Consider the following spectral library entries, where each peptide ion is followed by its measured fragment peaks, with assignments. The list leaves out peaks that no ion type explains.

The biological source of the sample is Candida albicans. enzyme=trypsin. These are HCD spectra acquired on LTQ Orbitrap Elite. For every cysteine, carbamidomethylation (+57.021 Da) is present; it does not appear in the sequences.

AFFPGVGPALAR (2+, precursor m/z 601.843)
[112.088, 2] imm R-NH3,[120.082, 100] imm F,[127.088, 5] int PG-CO,[155.082, 34] int PG,
[158.093, 3] y(1)-NH3,[175.120, 22] y(1),[185.130, 3] int AL,[191.119, 34] a(2),
[217.135, 4] int FP-CO,[219.114, 30] b(2),[226.120, 5] int GPA,[245.130, 3] int FP,
[246.158, 2] y(2),[254.151, 13] int PGV,[302.151, 3] int FPG,[311.174, 5] int PGVG,
[419.253, 30] y(9)^2,[492.786, 5] y(10)^2,[527.333, 14] y(5),[584.356, 38] y(6),
[683.428, 11] y(7),[740.445, 26] y(8),[820.474, 3] y(9)-NH3,[837.499, 67] y(9),
[984.571, 4] y(10)
Match confidence: 99%

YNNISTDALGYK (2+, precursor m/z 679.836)
[101.108, 5] imm K,[129.103, 58] y(1)-H2O,[130.087, 18] y(1)-NH3,[136.076, 100] imm Y,
[147.114, 47] y(1),[242.151, 21] int ALG,[261.088, 10] b(2)-NH3,[278.115, 37] b(2),
[310.179, 13] y(2),[367.200, 18] y(3),[392.158, 15] b(3),[480.286, 11] y(4),
[551.322, 8] y(5),[767.400, 9] y(7),[854.431, 35] y(8),[967.516, 8] y(9),
[1081.557, 8] y(10)
Match confidence: 99%

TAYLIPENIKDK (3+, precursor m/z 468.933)
[102.056, 10] imm E,[129.103, 80] y(1)-H2O,[130.087, 27] y(1)-NH3,[136.076, 100] imm Y,
[145.098, 56] a(2),[147.114, 44] y(1),[173.093, 26] b(2),[262.140, 5] y(2),
[336.158, 7] b(3),[341.147, 12] int PEN,[372.225, 13] y(3)-H2O,[390.237, 6] y(3),
[422.235, 27] y(7)^2,[454.232, 8] int IPEN,[617.367, 8] y(5),[746.414, 6] y(6),
[843.462, 34] y(7)
Match confidence: 99%

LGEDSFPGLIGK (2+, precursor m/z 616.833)
[102.056, 26] imm E,[120.082, 100] imm F,[129.103, 69] y(1)-H2O,[130.087, 33] y(1)-NH3,
[143.119, 28] a(2),[147.114, 45] y(1),[171.114, 52] b(2),[186.124, 10] y(2)-H2O,
[187.108, 12] y(2)-NH3,[204.136, 36] y(2),[268.168, 33] int PGL,[272.164, 12] a(3),
[300.157, 10] b(3),[302.098, 7] int GED,[317.221, 25] y(3),[381.253, 15] int PGLI,
[415.189, 7] b(4),[584.381, 73] y(6),[731.446, 15] y(7),[818.481, 12] y(8),
[933.509, 15] y(9),[1119.578, 21] y(11)
Match confidence: 99%

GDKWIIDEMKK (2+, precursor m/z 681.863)
[102.056, 4] imm E,[129.103, 100] y(1)-H2O,[130.087, 10] y(1)-NH3,[147.114, 20] y(1),
[159.093, 6] imm W,[275.209, 9] y(2),[283.142, 13] b(3)-H2O,[301.154, 6] b(3),
[389.221, 5] y(3)-NH3,[406.250, 5] y(3),[459.236, 5] a(4),[469.220, 4] b(4)-H2O,
[487.231, 12] b(4),[535.293, 6] y(4),[595.834, 3] y(9)^2,[600.321, 6] b(5),
[650.317, 6] y(5),[763.406, 13] y(6),[876.489, 21] y(7),[1062.569, 13] y(8)
Match confidence: 99%

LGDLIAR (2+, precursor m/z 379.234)
[112.088, 6] imm R-NH3,[143.119, 16] a(2),[158.093, 11] y(1)-NH3,[171.114, 19] b(2),
[175.120, 60] y(1),[229.131, 8] y(2)-NH3,[246.157, 15] y(2),[258.146, 4] a(3),
[286.141, 29] b(3),[294.183, 8] y(5)^2,[342.215, 6] y(3)-NH3,[359.241, 24] y(3),
[371.233, 4] a(4),[381.214, 8] b(4)-H2O,[399.226, 5] b(4),[472.326, 44] y(4),
[587.354, 32] y(5),[644.376, 100] y(6)
Match confidence: 99%